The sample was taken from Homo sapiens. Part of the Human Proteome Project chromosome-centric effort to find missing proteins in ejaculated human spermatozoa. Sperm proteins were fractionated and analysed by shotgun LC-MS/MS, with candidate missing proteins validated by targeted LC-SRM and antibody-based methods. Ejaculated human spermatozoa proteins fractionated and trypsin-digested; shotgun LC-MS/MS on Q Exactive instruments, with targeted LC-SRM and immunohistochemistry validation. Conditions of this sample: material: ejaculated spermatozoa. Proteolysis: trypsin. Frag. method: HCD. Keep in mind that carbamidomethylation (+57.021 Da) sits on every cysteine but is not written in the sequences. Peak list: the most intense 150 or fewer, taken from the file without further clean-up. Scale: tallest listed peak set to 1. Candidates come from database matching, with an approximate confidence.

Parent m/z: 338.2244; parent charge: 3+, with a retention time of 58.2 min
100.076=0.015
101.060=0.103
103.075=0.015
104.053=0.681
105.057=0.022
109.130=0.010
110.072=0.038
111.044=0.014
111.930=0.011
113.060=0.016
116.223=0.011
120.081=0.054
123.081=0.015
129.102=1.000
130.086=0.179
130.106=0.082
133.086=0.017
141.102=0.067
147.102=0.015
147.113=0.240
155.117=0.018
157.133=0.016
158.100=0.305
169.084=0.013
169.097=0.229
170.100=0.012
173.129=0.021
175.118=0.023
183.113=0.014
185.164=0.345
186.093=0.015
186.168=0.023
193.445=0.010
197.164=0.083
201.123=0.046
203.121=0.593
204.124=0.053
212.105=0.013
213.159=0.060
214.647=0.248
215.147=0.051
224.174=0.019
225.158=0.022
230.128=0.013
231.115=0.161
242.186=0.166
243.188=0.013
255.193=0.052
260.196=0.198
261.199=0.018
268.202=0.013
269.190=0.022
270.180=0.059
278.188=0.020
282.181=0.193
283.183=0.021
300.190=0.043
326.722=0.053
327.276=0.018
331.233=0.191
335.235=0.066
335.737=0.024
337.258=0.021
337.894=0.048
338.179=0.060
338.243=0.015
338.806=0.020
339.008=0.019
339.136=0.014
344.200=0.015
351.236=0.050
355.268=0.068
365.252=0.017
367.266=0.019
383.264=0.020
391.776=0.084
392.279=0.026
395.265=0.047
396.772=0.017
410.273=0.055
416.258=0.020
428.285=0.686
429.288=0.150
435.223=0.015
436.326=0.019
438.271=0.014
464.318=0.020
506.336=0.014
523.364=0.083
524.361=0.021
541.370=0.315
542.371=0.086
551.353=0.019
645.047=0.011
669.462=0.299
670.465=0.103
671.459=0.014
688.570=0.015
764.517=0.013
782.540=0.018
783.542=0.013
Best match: MVIKLPALK (confidence 99%)
Chemical formula: C48H89N11O10S
Calculated monoisotopic mass: 1011.6515 Da
Mass error: -0.1 ppm
Matched intensity: 80%
From protein: Tetratricopeptide repeat protein 21A (TTC21A, Q8NDW8)
Protein positions: 597-605
Fragment annotation:
- 147.113: y1
- 260.196: y2
- 331.233: y3
- 428.285: y4
- 214.647: y4^2
- 541.370: y5
- 669.462: y6
- 335.235: y6^2
- 782.540: y7
- 391.776: y7^2
- 231.115: b2
- 344.200: b3
- 129.102: y1-18
- 130.086: y1-17
- 242.186: y2-18
- 410.273: y4-18
- 326.722: y6-17^2
- 383.264: y7-17^2
- 203.121: a2
- 141.102: PA-28 internal
- 169.097: PA internal
- 185.164: VI-28 internal
- 213.159: VI internal
- 282.181: LPA internal
- 355.268: IKL internal
- 395.265: LPAL internal
- 104.053: immonium M
- 105.057: immonium M isotope
- 130.106: y1-18 isotope
- 170.100: PA internal isotope
- 186.168: VI-28 internal isotope
- 204.124: a2 isotope
- 215.147: y4^2 isotope
- 243.188: y2-18 isotope
- 261.199: y2 isotope
- 283.183: LPA internal isotope
- 335.737: y6^2 isotope
- 392.279: y7^2 isotope
- 429.288: y4 isotope
- 542.371: y5 isotope
- 670.465: y6 isotope
- 783.542: y7 isotope